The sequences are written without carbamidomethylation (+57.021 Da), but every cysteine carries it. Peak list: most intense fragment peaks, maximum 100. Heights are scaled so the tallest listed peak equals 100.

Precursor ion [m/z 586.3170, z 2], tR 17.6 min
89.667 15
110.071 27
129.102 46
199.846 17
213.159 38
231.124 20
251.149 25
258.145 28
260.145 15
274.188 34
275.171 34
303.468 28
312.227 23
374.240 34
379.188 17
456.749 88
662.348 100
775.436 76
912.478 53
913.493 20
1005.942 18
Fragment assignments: 274.19 y2 +VR, 662.35 y6, 775.44 y7 +L, 912.48 y8 +H, 456.75 y8^2+, 260.15 b2 +MK, 379.19 b3-H2O, 251.15 int(HL), 110.07 Imm-H
Assignment: MKHLTSAEVR
Probability: 90%
Molecular formula: C49H86N16O15S
Calculated monoisotopic mass: 1170.6179 Da
Intensity explained: 58%
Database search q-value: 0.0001
Precursor neutral mass: 1170.619 Da

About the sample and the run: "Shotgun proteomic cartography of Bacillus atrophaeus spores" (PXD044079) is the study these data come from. The sample comes from Bacillus atrophaeus ATCC 9372. Conditions of this sample: strain: ATCC 9372; material: spores; extract: SDS-PAGE single band, trypsin digest. Digestion enzyme: trypsin. Instrument | Q Exactive HF.